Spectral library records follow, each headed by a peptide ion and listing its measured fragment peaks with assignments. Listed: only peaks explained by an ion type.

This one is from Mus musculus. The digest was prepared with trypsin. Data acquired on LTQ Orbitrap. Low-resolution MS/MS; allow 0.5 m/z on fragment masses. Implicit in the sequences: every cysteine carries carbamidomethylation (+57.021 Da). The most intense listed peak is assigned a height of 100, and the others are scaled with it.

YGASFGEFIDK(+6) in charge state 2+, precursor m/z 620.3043
- 221.17 | 15 <b2>
- 268.37 | 6 <y2>
- 292.02 | 12 <b3>
- 361.11 | 14 <b4-H2O>
- 379.17 | 5 <b4>
- 498.15 | 8 <a5>
- 508.22 | 16 <b5-H2O>
- 528.41 | 18 <y4>
- 583.26 | 8 <b6>
- 611.48 | 52 <prec-H2O++>
- 694.27 | 7 <b7-H2O>
- 714.31 | 100 <y6>
- 861.47 | 46 <y7>
- 948.53 | 40 <y8>
- 954.47 | 11 <b9-H2O>
- 1019.44 | 18 <y9>
- 1076.29 | 9 <y10>
- 1087.44 | 19 <b10>
Posterior probability: 99%